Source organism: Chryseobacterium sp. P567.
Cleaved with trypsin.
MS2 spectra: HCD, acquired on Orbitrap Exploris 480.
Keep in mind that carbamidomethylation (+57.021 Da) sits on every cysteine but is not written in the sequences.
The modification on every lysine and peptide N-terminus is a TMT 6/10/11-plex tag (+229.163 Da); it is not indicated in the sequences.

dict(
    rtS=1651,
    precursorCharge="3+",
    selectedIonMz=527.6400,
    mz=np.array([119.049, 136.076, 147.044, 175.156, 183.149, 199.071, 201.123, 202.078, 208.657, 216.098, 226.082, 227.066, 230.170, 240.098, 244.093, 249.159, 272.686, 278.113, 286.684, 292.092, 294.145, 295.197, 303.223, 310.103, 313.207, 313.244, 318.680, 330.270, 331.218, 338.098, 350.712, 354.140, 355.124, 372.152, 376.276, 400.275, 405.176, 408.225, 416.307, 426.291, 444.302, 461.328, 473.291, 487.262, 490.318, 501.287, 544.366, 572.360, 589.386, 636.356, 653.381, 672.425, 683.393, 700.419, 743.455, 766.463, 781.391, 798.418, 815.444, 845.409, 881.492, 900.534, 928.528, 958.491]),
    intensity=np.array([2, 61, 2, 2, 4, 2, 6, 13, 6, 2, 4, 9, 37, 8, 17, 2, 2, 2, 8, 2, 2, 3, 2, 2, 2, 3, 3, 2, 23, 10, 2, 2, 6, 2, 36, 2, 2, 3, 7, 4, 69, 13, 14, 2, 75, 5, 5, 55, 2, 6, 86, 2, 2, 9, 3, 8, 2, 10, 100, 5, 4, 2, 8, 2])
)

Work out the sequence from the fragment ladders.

For precursor m/z 527.6400 and charge 3+: neutral mass 1579.898 Da.

The y ladder begins at 19.018 (water plus a proton) and is read from the C-terminus:
y1 376.276: +357.258 = K(+229.16)
y2 490.318: +114.042 = N
y3 653.381: +163.063 = Y
y4 766.463: +113.082 = L/I
y5 881.492: +115.029 = D
Gap between the last y ion and the whole peptide (MH+): 699.41 = a gap of unknown composition

The b ions, taken from the N-terminus, build up from a proton (1.007):
b1 331.218: +330.211 = T with the terminal +229.16
b2 444.302: +113.084 = L/I
b3 572.360: +128.058 = Q
b4 700.419: +128.059 = Q
b5 815.444: +115.025 = D
b6 928.528: +113.084 = L/I
From the final b ion to the full peptide (MH+, water subtracted): 634.37 = a gap of unknown composition

The peptide in the match is TIQQDIYNK, at 1579.898 Da by calculation. The mass differences alone cannot distinguish L from I.

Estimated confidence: secure
Ion assignments:
136.076,immonium Y
216.098,internal QD-28
230.170,whole tag
244.093,internal QD
278.113,internal YN
303.223,a1
318.680,y3-17(2+)
331.218,b1
372.152,internal QQD
376.276,y1
416.307,a2
426.291,b2-18
444.302,b2
473.291,y2-17
490.318,y2
544.366,a3
572.360,b3
636.356,y3-17
653.381,y3
672.425,a4
683.393,b4-17
700.419,b4
766.463,y4
798.418,b5-17
815.444,b5
881.492,y5
900.534,a6
928.528,b6